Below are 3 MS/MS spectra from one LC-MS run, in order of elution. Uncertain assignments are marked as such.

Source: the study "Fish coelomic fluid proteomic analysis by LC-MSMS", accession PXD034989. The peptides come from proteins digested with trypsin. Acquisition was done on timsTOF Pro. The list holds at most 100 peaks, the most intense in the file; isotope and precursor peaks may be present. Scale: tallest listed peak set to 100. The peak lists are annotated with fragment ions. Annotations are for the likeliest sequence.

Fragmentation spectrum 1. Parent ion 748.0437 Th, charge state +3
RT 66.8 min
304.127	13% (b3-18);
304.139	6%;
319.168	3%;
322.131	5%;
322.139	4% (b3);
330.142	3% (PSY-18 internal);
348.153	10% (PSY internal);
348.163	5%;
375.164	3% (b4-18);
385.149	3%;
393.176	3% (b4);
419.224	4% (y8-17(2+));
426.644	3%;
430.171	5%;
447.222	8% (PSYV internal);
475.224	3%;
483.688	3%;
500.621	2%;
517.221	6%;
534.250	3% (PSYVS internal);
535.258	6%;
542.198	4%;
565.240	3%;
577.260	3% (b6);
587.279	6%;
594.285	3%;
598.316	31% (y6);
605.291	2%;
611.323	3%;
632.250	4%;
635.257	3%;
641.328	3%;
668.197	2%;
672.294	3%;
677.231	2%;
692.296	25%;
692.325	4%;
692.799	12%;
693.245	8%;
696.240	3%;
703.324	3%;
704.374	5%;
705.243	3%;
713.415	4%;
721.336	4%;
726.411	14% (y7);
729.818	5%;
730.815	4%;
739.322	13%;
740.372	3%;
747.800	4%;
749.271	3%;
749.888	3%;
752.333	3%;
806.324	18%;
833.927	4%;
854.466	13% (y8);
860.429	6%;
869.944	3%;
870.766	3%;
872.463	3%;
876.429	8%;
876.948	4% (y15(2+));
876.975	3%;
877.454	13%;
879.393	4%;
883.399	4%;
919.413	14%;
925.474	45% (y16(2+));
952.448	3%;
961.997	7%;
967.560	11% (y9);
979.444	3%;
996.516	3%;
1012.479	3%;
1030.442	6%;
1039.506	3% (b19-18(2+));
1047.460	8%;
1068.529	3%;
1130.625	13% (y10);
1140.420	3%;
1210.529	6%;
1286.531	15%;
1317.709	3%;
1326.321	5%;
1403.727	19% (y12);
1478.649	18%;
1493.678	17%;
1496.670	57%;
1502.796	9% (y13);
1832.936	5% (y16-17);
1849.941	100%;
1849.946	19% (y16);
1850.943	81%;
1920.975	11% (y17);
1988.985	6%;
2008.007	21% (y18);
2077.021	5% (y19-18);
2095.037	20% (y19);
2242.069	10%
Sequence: FSSAPSYVSWYLQKPGEAPK
Match probability: 99%
Modified residues: none | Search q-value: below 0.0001 | Observed mass: 2241.109 Da

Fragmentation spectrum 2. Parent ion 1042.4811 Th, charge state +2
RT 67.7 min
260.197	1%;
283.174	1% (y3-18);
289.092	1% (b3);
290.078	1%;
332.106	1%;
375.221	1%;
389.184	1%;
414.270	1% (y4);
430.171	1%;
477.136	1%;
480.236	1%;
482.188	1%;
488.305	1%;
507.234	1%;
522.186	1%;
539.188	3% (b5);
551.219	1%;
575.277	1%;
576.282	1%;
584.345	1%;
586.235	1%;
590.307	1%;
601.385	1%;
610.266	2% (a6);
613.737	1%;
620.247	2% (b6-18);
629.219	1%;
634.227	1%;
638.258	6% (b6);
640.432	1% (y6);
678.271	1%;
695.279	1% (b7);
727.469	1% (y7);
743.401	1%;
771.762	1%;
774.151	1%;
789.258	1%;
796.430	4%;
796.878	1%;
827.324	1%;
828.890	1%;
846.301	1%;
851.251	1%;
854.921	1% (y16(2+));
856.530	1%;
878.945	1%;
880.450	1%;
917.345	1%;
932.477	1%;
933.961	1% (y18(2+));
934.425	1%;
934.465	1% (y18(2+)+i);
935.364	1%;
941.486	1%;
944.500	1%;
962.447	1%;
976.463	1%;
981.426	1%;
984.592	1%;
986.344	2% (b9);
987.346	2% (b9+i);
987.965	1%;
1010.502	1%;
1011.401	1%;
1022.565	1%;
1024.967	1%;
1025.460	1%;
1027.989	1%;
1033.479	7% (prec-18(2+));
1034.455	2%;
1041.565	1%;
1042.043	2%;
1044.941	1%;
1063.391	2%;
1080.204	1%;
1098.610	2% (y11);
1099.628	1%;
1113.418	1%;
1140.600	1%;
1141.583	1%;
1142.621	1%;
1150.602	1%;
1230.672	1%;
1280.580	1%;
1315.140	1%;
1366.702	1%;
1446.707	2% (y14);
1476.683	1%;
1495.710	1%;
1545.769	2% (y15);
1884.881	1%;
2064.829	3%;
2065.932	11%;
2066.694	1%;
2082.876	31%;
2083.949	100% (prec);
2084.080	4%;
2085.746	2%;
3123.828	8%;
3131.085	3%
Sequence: GC[Carbamidomethyl]ASYVGC[Carbamidomethyl]MGGEQSLLIGPK
Match probability: 60%
Observed mass: 2082.948 Da

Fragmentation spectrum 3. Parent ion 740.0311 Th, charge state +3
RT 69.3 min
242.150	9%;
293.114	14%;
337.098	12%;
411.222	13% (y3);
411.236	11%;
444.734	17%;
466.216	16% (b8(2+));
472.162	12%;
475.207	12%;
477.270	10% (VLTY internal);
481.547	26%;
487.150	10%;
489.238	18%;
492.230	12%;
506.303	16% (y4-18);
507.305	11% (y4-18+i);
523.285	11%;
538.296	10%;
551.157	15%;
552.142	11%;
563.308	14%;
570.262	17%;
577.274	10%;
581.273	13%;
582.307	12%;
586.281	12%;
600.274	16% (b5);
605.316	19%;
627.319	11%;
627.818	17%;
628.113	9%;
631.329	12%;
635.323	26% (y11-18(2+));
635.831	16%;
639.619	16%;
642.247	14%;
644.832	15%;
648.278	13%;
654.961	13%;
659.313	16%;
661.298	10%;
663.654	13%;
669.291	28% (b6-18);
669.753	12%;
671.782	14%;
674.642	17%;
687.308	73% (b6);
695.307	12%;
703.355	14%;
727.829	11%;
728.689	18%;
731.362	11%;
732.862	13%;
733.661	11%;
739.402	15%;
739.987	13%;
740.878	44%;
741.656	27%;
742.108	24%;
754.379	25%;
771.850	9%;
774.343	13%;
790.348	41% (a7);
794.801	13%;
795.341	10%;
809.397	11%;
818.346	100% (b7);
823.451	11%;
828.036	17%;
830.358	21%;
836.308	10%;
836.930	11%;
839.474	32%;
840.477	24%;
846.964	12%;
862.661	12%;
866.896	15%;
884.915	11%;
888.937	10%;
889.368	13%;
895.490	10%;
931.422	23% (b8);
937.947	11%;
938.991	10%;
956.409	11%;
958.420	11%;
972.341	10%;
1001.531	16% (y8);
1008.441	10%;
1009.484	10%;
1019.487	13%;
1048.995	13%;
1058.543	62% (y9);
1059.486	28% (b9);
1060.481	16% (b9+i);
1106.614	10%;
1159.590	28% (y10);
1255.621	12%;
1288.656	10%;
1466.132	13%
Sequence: RDEAQSMIQTGYNTVLTYK
Match probability: 90%
Modified residues: none | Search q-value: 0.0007 | Observed mass: 2217.071 Da